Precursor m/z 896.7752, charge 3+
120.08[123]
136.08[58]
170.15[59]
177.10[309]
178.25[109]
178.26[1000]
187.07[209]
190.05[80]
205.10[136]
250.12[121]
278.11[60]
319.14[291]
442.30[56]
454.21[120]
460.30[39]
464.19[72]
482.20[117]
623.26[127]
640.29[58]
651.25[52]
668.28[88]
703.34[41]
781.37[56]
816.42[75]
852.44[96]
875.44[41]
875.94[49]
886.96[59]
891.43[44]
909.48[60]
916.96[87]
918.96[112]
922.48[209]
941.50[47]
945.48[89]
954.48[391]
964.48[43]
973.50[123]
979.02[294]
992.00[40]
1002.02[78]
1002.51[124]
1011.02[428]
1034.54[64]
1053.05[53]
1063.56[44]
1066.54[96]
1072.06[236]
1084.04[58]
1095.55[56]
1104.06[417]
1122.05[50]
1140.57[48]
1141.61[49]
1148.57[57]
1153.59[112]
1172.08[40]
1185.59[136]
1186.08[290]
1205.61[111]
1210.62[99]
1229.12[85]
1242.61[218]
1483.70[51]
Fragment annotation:
y8+ 964.48
y10+ +LQ 1205.61
y15++ 875.44
y16++ +S 918.96
y17++ +A 954.48
y18++ +I 1011.02
y19++ +W 1104.06
y20++ +Y 1185.59
b2+ +GF 205.10
b3+ +N 319.14
b4+ +Y 482.20
b5+ +W 668.28
b6+ +I 781.37
b13+ 1483.70
b20++ 1186.08
b21++ +L 1242.61
y2-H2O+ 187.07
y16-CH4SO++ 886.96
y17-CH4SO++ 922.48
y17-H2O++ 945.48
y18-CH4SO++ 979.02
y18-H2O++ 1002.02
y18-NH3++ 1002.51
y19-CH4SO++ 1072.06
y19-NH3++ 1095.55
y20-CH4SO++ 1153.59
b4-H2O+ 464.19
b5-NH3+ 651.25
a2+ 177.10
a4+ 454.21
a5+ 640.29
internal NY-CO 250.12
internal NY 278.11
immonium F 120.08
immonium Y 136.08
y15++ 13C 875.94
ID: GFNYWIASSRSVDLQTRIM(ox)ELEG (high, 99%)
Modified residues: oxidation on M19 | Formula: C118H182N32O38S | Monoisotopic mass: 2687.3014 Da | Error: +0.9 ppm | Intensity explained: 66% | Organism: Homo sapiens

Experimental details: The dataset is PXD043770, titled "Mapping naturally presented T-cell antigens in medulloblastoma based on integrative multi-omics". The sample analysed here came from Homo sapiens. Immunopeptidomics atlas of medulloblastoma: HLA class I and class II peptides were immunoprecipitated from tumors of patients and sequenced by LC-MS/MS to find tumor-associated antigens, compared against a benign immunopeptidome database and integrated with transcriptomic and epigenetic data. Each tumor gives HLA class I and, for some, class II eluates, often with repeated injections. Recorded for this sample: material: brain tumor tissue; clinical group: medulloblastoma; extract: HLA class II immunoprecipitation (Tü39 and L243). Protease: none. Instrument = Orbitrap Fusion Lumos; fragmentation = HCD.